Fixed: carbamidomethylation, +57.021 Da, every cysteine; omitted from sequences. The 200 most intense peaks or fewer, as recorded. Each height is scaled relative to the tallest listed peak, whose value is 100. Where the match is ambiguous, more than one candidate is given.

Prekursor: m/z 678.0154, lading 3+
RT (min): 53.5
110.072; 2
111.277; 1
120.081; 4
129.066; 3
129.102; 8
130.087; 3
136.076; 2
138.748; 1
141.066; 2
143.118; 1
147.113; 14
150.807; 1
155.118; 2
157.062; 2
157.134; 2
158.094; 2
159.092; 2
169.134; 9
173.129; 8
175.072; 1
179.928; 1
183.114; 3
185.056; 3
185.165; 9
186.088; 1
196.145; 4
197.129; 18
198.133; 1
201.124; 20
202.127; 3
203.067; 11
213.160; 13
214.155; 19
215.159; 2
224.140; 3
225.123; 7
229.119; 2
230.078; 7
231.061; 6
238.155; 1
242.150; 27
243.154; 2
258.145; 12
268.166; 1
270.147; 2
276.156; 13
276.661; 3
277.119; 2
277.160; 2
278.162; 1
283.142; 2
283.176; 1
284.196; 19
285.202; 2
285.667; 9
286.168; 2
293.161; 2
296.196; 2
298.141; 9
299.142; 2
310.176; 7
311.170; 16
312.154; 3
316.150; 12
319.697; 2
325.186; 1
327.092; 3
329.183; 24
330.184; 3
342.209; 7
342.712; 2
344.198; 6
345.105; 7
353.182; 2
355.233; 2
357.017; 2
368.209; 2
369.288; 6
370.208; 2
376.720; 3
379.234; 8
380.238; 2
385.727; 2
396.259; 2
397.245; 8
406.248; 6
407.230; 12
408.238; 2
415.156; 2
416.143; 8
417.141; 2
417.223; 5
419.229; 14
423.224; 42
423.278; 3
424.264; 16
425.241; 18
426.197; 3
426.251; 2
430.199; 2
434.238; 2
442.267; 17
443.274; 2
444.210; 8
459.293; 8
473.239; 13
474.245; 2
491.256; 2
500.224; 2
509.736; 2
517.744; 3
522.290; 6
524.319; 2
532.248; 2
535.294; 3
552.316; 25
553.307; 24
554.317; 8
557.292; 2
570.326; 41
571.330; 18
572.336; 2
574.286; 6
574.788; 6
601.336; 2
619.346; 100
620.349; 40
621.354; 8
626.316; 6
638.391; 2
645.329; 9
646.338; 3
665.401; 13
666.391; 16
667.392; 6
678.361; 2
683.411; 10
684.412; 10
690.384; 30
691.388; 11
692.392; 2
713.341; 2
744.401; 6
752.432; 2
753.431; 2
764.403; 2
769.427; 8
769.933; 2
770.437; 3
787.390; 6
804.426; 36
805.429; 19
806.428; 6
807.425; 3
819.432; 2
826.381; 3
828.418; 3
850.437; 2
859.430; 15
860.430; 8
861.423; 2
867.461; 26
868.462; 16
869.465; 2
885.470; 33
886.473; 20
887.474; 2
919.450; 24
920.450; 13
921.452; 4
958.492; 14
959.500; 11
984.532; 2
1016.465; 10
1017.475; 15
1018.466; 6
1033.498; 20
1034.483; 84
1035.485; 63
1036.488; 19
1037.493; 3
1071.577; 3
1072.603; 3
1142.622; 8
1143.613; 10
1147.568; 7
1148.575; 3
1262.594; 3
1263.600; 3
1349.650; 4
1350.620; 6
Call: QLSIQISDIN[Deamidated]DNAPVFEK
Estimated confidence: secure, 99%
Next best: none
Modified residues: deamidation on N10; Calculated mass: 2031.0161 Da; Precursor mass error: +4.1 ppm; Organism: Homo sapiens; Neutral mass: 2031.024 Da
Assigned peaks: 120.081 is imm(F), 129.102 is y1-H2O, 130.087 is y1-NH3, 147.113 is y1, 158.094 is internal NA-CO, 169.134 is internal PV-CO, 173.129 is internal LS-CO, 175.072 is internal SD-CO, 183.114 is internal LS-H2O, 185.056 is internal SD-H2O, 186.088 is internal NA, 197.129 is internal PV, 198.133 is internal PV+i, 201.124 is internal LS, 202.127 is internal LS+i, 203.067 is internal SD, 214.155 is a2, 215.159 is a2+i, 224.140 is b2-H2O, 225.123 is b2-NH3, 229.119 is internal DI, 230.078 is internal DN, 231.061 is internal N[Deamidated]D, 242.150 is b2, 243.154 is b2+i, 258.145 is y2-H2O, 268.166 is internal APV, 276.156 is y2, 277.119 is internal FE, 277.160 is y2+i, 283.142 is internal NAP, 298.141 is internal ISD-H2O, 299.142 is internal ISD-H2O+i, 310.176 is y5^2, 311.170 is b3-H2O, 312.154 is b3-NH3, 316.150 is internal ISD, 329.183 is b3, 330.184 is b3+i, 344.198 is internal PVF, 345.105 is internal N[Deamidated]DN, 355.233 is internal IQI, 416.143 is internal N[Deamidated]DNA, 423.224 is y3, 425.241 is b4-NH3, 442.267 is b4, 443.274 is b4+i, 444.210 is internal QISD, 473.239 is internal PVFE, 474.245 is internal PVFE+i, 517.744 is y9^2, 522.290 is y4, 552.316 is b5-H2O, 570.326 is b5, 571.330 is b5+i, 572.336 is b5+2i, 574.286 is y10^2, 574.788 is y10^2+i, 601.336 is y5-H2O, 619.346 is y5, 620.349 is y5+i, 621.354 is y5+2i, 665.401 is b6-H2O, 683.411 is b6, 690.384 is y6, 691.388 is y6+i, 692.392 is y6+2i, 752.432 is b7-H2O, 804.426 is y7, 805.429 is y7+i, 806.428 is y7+2i, 807.425 is y7+3i, 867.461 is b8-H2O, 868.462 is b8-H2O+i, 869.465 is b8-H2O+2i, 885.470 is b8, 886.473 is b8+i, 887.474 is b8+2i, 919.450 is y8, 920.450 is y8+i, 921.452 is y8+2i, 1016.465 is y9-H2O, 1034.483 is y9, 1035.485 is y9+i, 1036.488 is y9+2i, 1037.493 is y9+3i, 1147.568 is y10, 1148.575 is y10+i, 1262.594 is y11, 1263.600 is y11+i

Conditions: The sample was sourced from Homo sapiens. The digestion used trypsin. The fragments were produced by HCD.